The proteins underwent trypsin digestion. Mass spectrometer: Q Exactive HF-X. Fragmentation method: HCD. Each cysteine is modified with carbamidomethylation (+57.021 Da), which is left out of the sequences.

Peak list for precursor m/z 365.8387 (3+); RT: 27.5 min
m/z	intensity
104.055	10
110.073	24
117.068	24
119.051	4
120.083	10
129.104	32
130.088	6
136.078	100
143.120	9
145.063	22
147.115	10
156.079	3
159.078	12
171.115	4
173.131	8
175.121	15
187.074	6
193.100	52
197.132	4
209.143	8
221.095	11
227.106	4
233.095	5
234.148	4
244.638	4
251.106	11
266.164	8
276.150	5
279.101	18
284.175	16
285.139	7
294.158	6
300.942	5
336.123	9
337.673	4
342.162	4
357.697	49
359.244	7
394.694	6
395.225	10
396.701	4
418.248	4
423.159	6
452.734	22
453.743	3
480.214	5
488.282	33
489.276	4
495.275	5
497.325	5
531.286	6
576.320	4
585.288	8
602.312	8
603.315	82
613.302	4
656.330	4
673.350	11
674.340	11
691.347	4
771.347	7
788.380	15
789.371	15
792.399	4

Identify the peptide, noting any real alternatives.
SGYDANGFHK (near certain, 99%)

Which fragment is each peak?
y1 = 147.115 | y2 = 284.175 | y4²⁺ = 244.638 | y5 = 602.312 | y6 = 673.350 | y7 = 788.380 | y7²⁺ = 394.694 | b2 = 145.063 | b4 = 423.159 | y1-H2O = 129.104 | y1-NH3 = 130.088 | y2-H2O = 266.164 | y5-NH3 = 585.288 | y6-NH3 = 656.330 | y7-NH3 = 771.347 | a2 = 117.068 | GYD internal = 336.123 | GFH internal = 342.162 | immonium H = 110.073 | immonium F = 120.083 | immonium Y = 136.078